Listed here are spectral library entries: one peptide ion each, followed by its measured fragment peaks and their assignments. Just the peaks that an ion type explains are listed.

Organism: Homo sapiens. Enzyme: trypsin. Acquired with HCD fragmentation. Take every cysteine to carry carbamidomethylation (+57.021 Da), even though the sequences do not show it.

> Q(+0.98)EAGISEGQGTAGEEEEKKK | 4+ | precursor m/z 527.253
101.071	15	imm. Q
102.056	63	a1
129.103	100	y1-H2O
130.087	24	y1-NH3
147.113	41	y1
231.098	11	a2
240.135	15	int GIS-H2O
241.082	22	b2-H2O
257.197	5	y2-H2O
258.145	6	int GIS
259.094	15	b2
275.208	14	y2
312.120	39	b3-H2O
369.140	33	b4-H2O
387.151	12	b4
403.304	6	y3
524.270	19	y9++
574.794	5	y10++
594.297	6	y11-H2O++
603.308	26	y11++
658.829	5	y12-NH3++
661.393	5	y5
695.844	4	y13++
790.428	7	y6
976.490	21	y8
1047.522	13	y9
Confidence: 99%

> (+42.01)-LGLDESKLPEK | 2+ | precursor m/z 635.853
128.108	38	a1
129.103	64	y1-H2O
130.087	25	y1-NH3
143.119	34	int GL-CO
147.113	47	y1
156.102	27	b1
171.114	16	int GL
201.124	14	int LD-CO
213.124	35	b2
216.135	10	int SK
227.104	17	int PE
229.119	9	int LD
245.078	8	int DE
258.147	7	y2-H2O
276.157	10	y2
286.141	35	int GLD
298.214	19	a3
326.208	17	b3
355.199	10	y3-H2O
373.210	100	y3
406.733	7	y7-H2O++
415.185	8	int GLDE
460.207	8	int DESK
473.252	13	y8++
486.296	26	y4
529.794	16	y9++
558.303	52	y10++
614.395	9	y5
626.848	13	precursor-H2O++
657.310	7	b6
701.419	28	y6
830.467	30	y7
880.485	14	b8-H2O
898.491	24	b8
945.492	83	y8
1058.579	9	y9
1115.602	37	y10
Confidence: 99%

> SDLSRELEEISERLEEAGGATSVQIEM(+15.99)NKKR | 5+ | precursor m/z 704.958
175.071	47	a2
175.119	32	y1
203.066	54	b2
303.213	17	y2
467.761	16	y7++
522.784	26	y8-H2O++
523.274	30	y8-NH3++
531.788	49	y8++
581.322	43	y9++
592.841	24	y10-CH4SO++
624.840	47	y10++
643.367	17	y11-CH4SO++
675.362	55	y11++
688.323	47	b6
692.393	16	y5
739.394	20	y13++
757.432	39	y6-CH4SO
767.903	60	y14++
783.730	91	y21+++
801.408	47	b7
821.424	89	y6
870.511	30	y7-CH4SO
893.941	48	b15++
930.451	57	b8
934.510	47	y7
958.462	80	b16++
998.571	31	y8-CH4SO
1022.500	19	b18++
1051.003	45	b19++
1058.532	16	y19-NH3++
1059.493	100	b9
1062.570	48	y8
1086.533	23	b20++
1171.560	17	b22-H2O++
Confidence: 99%

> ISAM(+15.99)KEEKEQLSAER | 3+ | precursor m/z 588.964
173.128	35	a2
175.119	15	y1
183.113	18	b2-H2O
201.123	27	b2
254.151	15	b3-H2O
287.135	8	y2-NH3
375.199	16	y3
462.230	58	y4
498.584	15	y12+++
522.261	21	y13+++
531.762	9	b9++
545.278	16	y9++
551.268	64	y14+++
567.632	55	precursor-CH4SO+++
567.966	63	precursor-CH4SO+++ isotope
575.315	48	y5
583.293	11	precursor-NH3+++
609.803	18	y10++
612.337	6	b6-CH4SO
673.850	54	y11++
703.371	38	y6
741.375	9	b7-CH4SO
747.362	24	y12++
747.869	28	y12++ isotope
782.889	37	y13++
794.403	64	y14-CH4SO++
805.385	10	b7
817.408	9	y14-H2O++
817.907	15	y14-H2O++ isotope
826.400	100	y14++
832.413	34	y7
1089.562	10	y9
1218.603	13	y10
Confidence: 99%

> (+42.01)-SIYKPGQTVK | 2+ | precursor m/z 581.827
102.055	8	a1
129.102	35	y1-H2O
130.086	9	y1-NH3
136.076	25	imm. Y
147.113	16	y1
173.128	24	int TV-CO
201.123	12	int TV
215.139	61	a2
225.123	16	b2-H2O
243.134	25	b2
246.180	5	y2
283.138	5	int PGQ
292.165	20	int YK
347.228	5	y3
379.232	4	y7++
384.188	7	int PGQT
406.197	4	b3
460.765	4	y8++
483.254	7	int PGQTV
517.307	4	y9++
532.310	3	y5
572.823	25	precursor-H2O++
611.356	3	y6-H2O
629.361	100	y6
757.458	21	y7
899.471	5	b8-H2O
917.481	3	b8
920.521	45	y8
Confidence: 99%

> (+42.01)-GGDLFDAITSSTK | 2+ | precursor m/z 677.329
100.039	18	b1
120.081	41	imm. F
129.103	14	y1-H2O
130.086	15	y1-NH3
145.061	12	int GD-CO
147.113	17	y1
157.061	27	b2
173.056	21	int GD
187.071	4	int DA
189.087	5	int TS
201.123	24	int DL-CO
215.139	6	int IT
229.119	9	int DL
244.092	17	a3
248.161	14	y2
263.104	11	int FD
272.088	100	b3
286.141	6	int GDL
300.156	4	int DAI
334.141	15	int FDA
335.192	16	y3
357.176	23	a4
376.189	4	int DLF
385.172	37	b4
401.205	5	int DAIT
422.222	26	y4
523.272	42	y5
636.357	4	y6
707.398	20	y7
804.408	4	y8-H2O
822.418	40	y8
969.486	41	y9
Confidence: 99%